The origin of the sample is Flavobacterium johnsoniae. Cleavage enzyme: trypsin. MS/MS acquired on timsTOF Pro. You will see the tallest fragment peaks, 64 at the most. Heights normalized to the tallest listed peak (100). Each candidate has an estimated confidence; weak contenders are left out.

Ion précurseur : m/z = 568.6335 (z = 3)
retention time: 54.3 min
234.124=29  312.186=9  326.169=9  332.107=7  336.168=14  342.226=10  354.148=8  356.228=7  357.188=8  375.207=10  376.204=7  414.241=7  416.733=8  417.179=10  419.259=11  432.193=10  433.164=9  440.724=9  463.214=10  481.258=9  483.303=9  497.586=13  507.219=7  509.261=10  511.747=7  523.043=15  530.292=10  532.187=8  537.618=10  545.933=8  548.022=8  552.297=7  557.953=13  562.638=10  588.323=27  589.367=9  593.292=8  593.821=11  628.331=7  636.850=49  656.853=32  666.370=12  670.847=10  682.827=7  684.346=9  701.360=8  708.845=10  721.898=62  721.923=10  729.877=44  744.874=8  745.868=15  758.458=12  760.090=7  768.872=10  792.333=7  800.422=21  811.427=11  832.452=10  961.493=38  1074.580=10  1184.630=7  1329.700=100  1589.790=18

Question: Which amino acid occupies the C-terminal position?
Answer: It is lysine (K).

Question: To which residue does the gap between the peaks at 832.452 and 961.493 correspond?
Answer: A difference of 129.041 is observed; it matches glutamate (E), residue mass 129.043.

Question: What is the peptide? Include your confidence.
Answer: NFLGPTLENEGLGSKK, probability 0.90

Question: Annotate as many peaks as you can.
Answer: 1329.700 is y13; 721.898 is y14 2+; 636.850 is y12 2+; 961.493 is y9; 656.853 is y13-NH3 2+; 234.124 is a2; 588.323 is y11 2+; 419.259 is y4; 375.207 is b3; 1074.580 is y10; 562.638 is precursor-H2O 3+; 832.452 is y8; 589.367 is y6; 481.258 is y9 2+; 357.188 is b3-H2O; 416.733 is y8 2+; 628.331 is y12-NH3 2+

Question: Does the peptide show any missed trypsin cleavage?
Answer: 1: after K15.

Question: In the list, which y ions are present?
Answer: y4, y6, y8, y9, y10, y11, y12, y13 and y14.